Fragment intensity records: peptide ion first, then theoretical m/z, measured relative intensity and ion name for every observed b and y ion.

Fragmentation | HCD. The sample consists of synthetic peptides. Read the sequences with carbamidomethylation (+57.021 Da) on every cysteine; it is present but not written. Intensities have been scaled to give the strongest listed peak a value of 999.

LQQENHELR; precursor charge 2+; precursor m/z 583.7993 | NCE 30
175.119, int 730 "y1"
242.150, int 445 "b2"
288.203, int 155 "y2"
527.257, int 120 "y8^2"
668.347, int 176 "y5"
797.390, int 313 "y6"
925.449, int 999 "y7"

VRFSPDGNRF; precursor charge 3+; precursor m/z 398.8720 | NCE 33
166.086, int 96 "y1"
245.642, int 34 "b4^2"
256.177, int 288 "b2"
322.187, int 55 "y2"
353.169, int 82 "y6^2"
403.245, int 141 "b3"
436.230, int 89 "y3"
490.277, int 999 "b4"
493.252, int 943 "y4"
548.270, int 26 "y9^2"
608.279, int 558 "y5"
702.357, int 32 "b6"
705.331, int 110 "y6"

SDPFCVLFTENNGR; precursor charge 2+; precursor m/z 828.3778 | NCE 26
175.119, int 35 "y1"
232.140, int 37 "y2"
300.119, int 99 "b3"
346.183, int 24 "y3"
419.196, int 37 "y7^2"
447.187, int 60 "b4"
460.226, int 102 "y4"
589.269, int 173 "y5"
607.218, int 160 "b5"
690.317, int 468 "y6"
706.286, int 251 "b6"
727.348, int 999 "y12^2"
819.371, int 416 "b7"
837.385, int 789 "y7"
950.469, int 859 "y8"
966.439, int 33 "b8"
1049.537, int 402 "y9"
1209.568, int 328 "y10"
1356.636, int 40 "y11"